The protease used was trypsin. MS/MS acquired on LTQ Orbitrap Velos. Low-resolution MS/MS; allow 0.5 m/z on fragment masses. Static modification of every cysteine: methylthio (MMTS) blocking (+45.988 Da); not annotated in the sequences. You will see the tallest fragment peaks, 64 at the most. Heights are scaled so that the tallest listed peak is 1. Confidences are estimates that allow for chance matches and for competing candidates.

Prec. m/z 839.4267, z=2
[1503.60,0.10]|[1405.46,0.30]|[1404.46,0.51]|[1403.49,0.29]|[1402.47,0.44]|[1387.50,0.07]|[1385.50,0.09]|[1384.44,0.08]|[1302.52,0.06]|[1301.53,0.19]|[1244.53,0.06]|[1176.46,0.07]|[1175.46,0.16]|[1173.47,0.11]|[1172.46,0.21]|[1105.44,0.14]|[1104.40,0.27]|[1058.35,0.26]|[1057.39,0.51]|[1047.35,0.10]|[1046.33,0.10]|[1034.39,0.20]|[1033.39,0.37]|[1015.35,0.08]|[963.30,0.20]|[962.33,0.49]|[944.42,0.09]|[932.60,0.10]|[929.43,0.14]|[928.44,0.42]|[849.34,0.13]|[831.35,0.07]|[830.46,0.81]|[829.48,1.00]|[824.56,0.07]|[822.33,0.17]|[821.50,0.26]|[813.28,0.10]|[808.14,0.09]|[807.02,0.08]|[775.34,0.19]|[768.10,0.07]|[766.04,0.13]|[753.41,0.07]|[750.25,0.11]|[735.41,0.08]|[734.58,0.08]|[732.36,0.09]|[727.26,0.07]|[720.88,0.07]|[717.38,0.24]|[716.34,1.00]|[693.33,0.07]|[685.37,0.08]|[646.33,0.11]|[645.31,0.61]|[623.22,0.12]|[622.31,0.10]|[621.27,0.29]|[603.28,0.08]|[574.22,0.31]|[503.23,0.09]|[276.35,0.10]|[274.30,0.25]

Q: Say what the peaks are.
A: y2 274.30, y4 503.23, y5 574.22, y6 645.31, y7 716.34, y8 829.48, y9 928.44, y10 1057.39, y11 1172.46, y12 1301.53, y13 1402.47, y14^2+ 766.04, b5 621.27, b6 750.25, b7 849.34, b8 962.33, b9 1033.39, b10 1104.40, b11 1175.46, b13 1404.46, b14 1503.60, y13-18 1384.44, y13-17 1385.50, b5-18 603.28, b6-18 732.36, b8-18 944.42, b9-18 1015.35, b13-17 1387.50, b5 13C 622.31, y6 13C 646.33, y7 13C 717.38, y9 13C 929.43, b8 13C 963.30, b9 13C 1034.39, y10 13C 1058.35, b10 13C 1105.44, y11 13C 1173.47, b11 13C 1176.46, y12 13C 1302.52, y13 13C 1403.49, b13 13C 1405.46

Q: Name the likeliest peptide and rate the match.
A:
1. FKTEDEVIAAANDVR 99%

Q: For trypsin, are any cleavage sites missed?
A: 1 missed: after K2.

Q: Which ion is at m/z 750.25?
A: That's b6 at m/z 750.25, in other words the first 6 residues (FKTEDE), charge 1+.

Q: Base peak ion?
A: m/z 829.48 represents y8, namely the last 8 residues (IAAANDVR), charge 1+.

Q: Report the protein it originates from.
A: Succinate-semialdehyde dehydrogenase (BEMITA_LOCUS7400, A0A9P0A9J3), residues 417 to 431.